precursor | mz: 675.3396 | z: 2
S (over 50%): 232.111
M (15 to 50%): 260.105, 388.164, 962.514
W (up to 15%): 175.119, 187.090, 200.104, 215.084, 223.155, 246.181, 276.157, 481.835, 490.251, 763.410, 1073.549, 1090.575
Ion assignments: y2 +VK at 246.181 | y7 at 763.410 | y9 +AQ at 962.514 | y10 +Q at 1090.575 | b2 +C[+57.0215]V at 260.105 | b3 +Q at 388.164 | y10-NH3 at 1073.549 | a2 at 232.111 | internal QA at 200.104
Best match: C[+57.0215]VQAQDTSTLVK
Chance of being right: 0.90
Modifications: carbamidomethylation on C1 | Elemental formula: C55H96N16O21S | Calculated mass: 1348.6657 Da | Precursor error: -0.8 ppm | Intensity explained: 84% | Backbone bonds with an ion: 4 of 11 | From protein: Holliday junction branch migration complex subunit RuvA (ruvA, Q51425) | Position in protein: 101-112 | Protein's organism: Pseudomonas aeruginosa | Neutral mass: 1348.665 Da | Stretches of unproven order: C1-V2, A4-Q5, D6-L10, V11-K12

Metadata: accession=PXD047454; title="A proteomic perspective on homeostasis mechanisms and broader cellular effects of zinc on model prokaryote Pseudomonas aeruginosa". The sample was prepared from Pseudomonas aeruginosa PAO1. Sample details: material: cells; medium: M9 minimal medium; time: 16 h (mid-log phase). Peptides were generated by digestion with trypsin. Acquired on Q Exactive.